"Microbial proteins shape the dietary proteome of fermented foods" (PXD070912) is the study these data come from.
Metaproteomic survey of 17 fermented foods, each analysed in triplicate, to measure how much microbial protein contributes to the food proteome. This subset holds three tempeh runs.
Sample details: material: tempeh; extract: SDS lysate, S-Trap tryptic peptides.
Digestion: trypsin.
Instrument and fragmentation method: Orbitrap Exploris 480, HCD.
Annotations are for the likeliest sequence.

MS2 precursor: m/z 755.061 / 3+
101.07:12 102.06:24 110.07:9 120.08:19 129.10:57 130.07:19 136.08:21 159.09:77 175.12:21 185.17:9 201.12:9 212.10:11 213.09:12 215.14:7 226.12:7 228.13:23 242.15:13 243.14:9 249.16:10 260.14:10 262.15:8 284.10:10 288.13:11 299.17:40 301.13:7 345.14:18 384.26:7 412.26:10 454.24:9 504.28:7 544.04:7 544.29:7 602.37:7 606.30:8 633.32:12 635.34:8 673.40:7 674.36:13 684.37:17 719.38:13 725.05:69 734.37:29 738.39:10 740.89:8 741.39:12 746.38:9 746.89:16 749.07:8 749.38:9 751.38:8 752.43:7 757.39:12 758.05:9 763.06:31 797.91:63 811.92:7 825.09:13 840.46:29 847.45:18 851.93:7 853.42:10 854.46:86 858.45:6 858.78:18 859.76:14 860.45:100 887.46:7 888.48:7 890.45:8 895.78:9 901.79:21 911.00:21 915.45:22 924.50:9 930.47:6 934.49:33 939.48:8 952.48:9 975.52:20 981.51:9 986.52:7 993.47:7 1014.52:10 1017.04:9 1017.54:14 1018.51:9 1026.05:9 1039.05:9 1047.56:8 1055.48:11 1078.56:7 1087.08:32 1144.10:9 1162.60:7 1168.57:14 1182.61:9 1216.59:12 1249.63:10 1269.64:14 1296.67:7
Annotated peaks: 102.06 = immonium E | 175.12 = y1 | 262.15 = y2 | 504.28 = y4 | 633.32 = y5 | 684.37 = b6 | 734.37 = y6 | 746.89 = y14++ | 749.38 = precursor-NH3+++ | 847.45 = y7 | 858.45 = b8 | 887.46 = a9 | 915.45 = b9 | 934.49 = y8 | 1014.52 = b10 | 1047.56 = y9 | 1162.60 = y10 | 1216.59 = b12 | 1249.63 = y11
Proposed sequence: LRDEAVSSGVSDLSLTEIESR [0.90]
Mods: none; Bonds covered: 14 of 20; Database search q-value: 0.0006; Precursor neutral mass: 2262.161 Da; Order not fixed by the main ion series: L1-V6, I18-E19